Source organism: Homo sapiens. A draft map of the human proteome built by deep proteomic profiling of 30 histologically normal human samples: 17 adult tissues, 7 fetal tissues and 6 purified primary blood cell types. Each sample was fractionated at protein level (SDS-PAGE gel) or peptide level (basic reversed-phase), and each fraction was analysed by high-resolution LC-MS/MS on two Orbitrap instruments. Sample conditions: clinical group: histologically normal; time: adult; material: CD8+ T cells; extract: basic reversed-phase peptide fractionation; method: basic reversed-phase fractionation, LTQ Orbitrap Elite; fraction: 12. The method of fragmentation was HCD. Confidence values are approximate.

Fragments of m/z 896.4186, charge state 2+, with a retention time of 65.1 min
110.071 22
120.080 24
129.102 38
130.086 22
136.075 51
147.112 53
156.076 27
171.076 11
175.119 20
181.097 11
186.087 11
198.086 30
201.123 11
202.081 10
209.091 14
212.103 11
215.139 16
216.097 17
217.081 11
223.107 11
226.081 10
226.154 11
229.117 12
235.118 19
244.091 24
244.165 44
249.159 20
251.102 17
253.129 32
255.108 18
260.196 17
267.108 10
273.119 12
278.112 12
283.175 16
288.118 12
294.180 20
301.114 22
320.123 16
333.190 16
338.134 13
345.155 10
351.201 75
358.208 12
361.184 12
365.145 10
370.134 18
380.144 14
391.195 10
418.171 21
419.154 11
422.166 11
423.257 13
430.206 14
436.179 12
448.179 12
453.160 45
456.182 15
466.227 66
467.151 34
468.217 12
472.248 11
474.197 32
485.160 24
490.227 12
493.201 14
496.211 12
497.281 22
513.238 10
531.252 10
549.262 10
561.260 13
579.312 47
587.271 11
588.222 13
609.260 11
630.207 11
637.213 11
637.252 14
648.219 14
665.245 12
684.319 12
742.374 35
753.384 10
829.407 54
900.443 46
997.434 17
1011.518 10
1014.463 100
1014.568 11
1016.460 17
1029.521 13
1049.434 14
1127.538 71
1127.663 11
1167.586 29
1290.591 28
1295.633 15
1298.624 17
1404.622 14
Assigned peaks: 120.080 = F immonium | 129.102 = y1-H2O | 130.086 = y1-NH3 | 136.075 = Y immonium | 147.112 = y1 | 216.097 = a3 | 226.081 = b3-H2O | 244.091 = b3 | 273.119 = a4 | 294.180 = y2 | 301.114 = b4 | 320.123 = internal DGF | 333.190 = y3-H2O | 351.201 = y3 | 365.145 = internal SNY | 370.134 = b5-H2O | 391.195 = internal NYI | 422.166 = internal GSNY | 436.179 = internal NASY | 466.227 = y4 | 485.160 = b6-NH3 | 579.312 = y5 | 637.252 = a7 | 648.219 = b7-NH3 | 665.245 = b7 | 742.374 = y6 | 829.407 = y7 | 900.443 = y8
Sequence: GDAGSNYINASYIDGFK (highly likely)
Molecular formula: C79H114N20O28; Monoisotopic mass: 1790.8111 Da; Precursor mass error: +6.4 ppm; Intensity explained: 38%; Taxon: Homo sapiens; Order taken from the database: G1-A3, S5-Y7, I8-N9